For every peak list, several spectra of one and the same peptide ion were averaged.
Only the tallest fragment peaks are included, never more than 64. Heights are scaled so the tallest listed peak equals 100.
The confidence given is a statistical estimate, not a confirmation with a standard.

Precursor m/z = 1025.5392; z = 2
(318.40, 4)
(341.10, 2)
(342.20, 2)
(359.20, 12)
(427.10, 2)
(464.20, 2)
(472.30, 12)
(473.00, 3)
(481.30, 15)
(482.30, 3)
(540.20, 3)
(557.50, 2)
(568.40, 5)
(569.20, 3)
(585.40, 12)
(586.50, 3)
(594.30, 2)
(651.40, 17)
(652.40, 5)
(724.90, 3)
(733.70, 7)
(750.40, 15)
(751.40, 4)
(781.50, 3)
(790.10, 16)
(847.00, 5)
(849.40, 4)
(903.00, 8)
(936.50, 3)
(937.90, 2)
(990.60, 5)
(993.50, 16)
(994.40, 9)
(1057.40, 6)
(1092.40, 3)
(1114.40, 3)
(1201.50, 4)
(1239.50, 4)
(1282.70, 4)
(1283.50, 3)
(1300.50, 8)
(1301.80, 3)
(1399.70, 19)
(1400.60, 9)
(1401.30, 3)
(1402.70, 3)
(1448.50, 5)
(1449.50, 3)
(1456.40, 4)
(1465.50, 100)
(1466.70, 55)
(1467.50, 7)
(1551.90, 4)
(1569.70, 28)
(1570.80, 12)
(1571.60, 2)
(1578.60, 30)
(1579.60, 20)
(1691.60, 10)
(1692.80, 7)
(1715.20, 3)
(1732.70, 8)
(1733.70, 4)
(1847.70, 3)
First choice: NMIILPEM(ox)VGSVVGIYNGK
Match probability: 0.99
Chemical formula: C91H152N22O27S2; Calculated mass: 2049.0639 Da; Matched intensity: 85%; Order not fixed by the main ion series: N1-M2, P6-E7, N17-K19
Assignments: b3-H2O+ (341.10), b3+ (359.20), y4-NH3+ (464.20), b4+ (472.30), y4+ (481.30), y4+ M+1 (482.30), a5+ (557.50), b5-NH3+ (568.40), b5+ (585.40), b5+ M+1 (586.50), y5+ (594.30), y6+ (651.40), y6+ M+1 (652.40), y7+ (750.40), y7+ M+1 (751.40), y15++ (790.10), y8+ (849.40), y17++ (903.00), y9+ (936.50), y10+ (993.50), y10+ M+1 (994.40), b9+ (1057.40), y11+ (1092.40), b10+ (1114.40), b11+ (1201.50), y12+ (1239.50), b12-H2O+ (1282.70), b12+ (1300.50), b13+ (1399.70), b13+ M+1 (1400.60), y14+ (1465.50), y14+ M+1 (1466.70), b15-H2O+ (1551.90), b15+ (1569.70), b15+ M+1 (1570.80), y15+ (1578.60), y15+ M+1 (1579.60), y16+ (1691.60), b16+ (1732.70), b16+ M+1 (1733.70)

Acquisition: The sample derives from Schizosaccharomyces pombe. Fragmentation: CID. Fragment masses are of low resolution, good to about 0.5 m/z.